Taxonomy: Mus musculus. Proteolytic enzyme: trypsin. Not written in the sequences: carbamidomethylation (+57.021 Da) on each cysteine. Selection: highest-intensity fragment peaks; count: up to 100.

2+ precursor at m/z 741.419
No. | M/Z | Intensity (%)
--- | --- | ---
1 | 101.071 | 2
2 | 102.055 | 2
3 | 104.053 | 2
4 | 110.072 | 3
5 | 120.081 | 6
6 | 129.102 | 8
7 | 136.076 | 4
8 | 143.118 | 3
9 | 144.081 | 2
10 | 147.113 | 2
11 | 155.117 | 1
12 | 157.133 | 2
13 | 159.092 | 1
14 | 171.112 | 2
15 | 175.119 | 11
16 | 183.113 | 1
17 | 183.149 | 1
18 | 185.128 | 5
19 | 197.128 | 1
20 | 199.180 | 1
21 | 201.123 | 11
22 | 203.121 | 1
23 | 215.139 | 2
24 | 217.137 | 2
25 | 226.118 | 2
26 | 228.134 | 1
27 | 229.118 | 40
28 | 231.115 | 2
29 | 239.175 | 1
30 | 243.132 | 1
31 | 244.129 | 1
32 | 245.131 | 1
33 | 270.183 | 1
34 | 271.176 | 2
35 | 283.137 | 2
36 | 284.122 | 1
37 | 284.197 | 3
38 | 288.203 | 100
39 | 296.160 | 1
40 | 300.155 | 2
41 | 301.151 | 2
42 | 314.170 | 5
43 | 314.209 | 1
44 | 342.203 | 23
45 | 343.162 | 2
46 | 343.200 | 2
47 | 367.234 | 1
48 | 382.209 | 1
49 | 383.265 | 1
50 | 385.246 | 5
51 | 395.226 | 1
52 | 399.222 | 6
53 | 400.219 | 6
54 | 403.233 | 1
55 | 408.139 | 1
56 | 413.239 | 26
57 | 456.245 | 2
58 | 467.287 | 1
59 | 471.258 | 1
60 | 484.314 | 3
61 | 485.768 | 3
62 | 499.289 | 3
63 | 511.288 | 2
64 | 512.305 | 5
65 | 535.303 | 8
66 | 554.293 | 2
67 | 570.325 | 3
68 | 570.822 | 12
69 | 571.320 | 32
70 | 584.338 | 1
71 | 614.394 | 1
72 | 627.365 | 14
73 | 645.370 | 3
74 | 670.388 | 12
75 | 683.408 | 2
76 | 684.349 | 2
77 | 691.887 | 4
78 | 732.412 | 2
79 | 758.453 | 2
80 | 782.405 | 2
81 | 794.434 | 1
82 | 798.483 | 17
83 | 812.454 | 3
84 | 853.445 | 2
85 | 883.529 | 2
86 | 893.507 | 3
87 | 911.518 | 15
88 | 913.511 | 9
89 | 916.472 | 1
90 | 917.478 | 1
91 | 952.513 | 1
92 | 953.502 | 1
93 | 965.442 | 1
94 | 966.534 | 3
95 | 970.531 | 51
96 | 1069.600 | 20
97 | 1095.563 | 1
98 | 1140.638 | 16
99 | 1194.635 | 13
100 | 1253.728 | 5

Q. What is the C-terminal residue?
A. Arginine, i.e. R.

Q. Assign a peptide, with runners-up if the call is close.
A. VEIAVGDKVPADIR
How sure: very high, 99%
Lower-ranked matches: none found

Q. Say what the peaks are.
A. {"immonium E": 102.055, "AV-CO internal": 143.118, "IA-CO internal": 157.133, "AV internal": 171.112, "y1": 175.119, "IA internal": 185.128, "VP internal": 197.128, "a2": 201.123, "EI-CO internal": 215.139, "AVG internal": 228.134, "b2": 229.118, "EI internal": 243.132, "DK internal": 244.129, "y2-NH3": 271.176, "PAD internal": 284.122, "IAV internal": 284.197, "y2": 288.203, "EIA-H2O internal": 296.160, "ADI internal": 300.155, "GDK internal": 301.151, "EIA internal": 314.170, "a3": 314.209, "b3": 342.203, "AVGD internal": 343.162, "DKV internal": 343.200, "a4": 385.246, "b4-H2O": 395.226, "VGDK internal": 400.219, "y3": 403.233, "b4": 413.239, "a5": 484.314, "y9(2+)": 485.768, "b5": 512.305, "y10(2+)": 535.303, "y5-NH3": 554.293, "y11(2+)": 570.822, "y5": 571.320, "y12(2+)": 627.365, "y6": 670.388, "y13(2+)": 691.887, "precursor-H2O(2+)": 732.412, "b8-H2O": 794.434, "y7": 798.483, "b8": 812.454, "a9": 883.529, "b9-H2O": 893.507, "b9": 911.518, "y8": 913.511, "y9-H2O": 952.513, "y9-NH3": 953.502, "y9": 970.531, "y10": 1069.600, "y11": 1140.638, "b12": 1194.635, "y12": 1253.728}

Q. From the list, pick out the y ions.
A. y1, y2, y3, y5, y6, y7, y8, y9, y10, y11, y12 and y13.

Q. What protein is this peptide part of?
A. Sarcoplasmic/endoplasmic reticulum calcium ATPase 2 (Atp2a2, O55143), residues 151 to 164.

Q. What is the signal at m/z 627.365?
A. The peak at m/z 627.365 is assigned to y12(2+), which represents the last 12 residues (IAVGDKVPADIR), charge 2+.

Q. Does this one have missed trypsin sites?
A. After K8; 1 in total.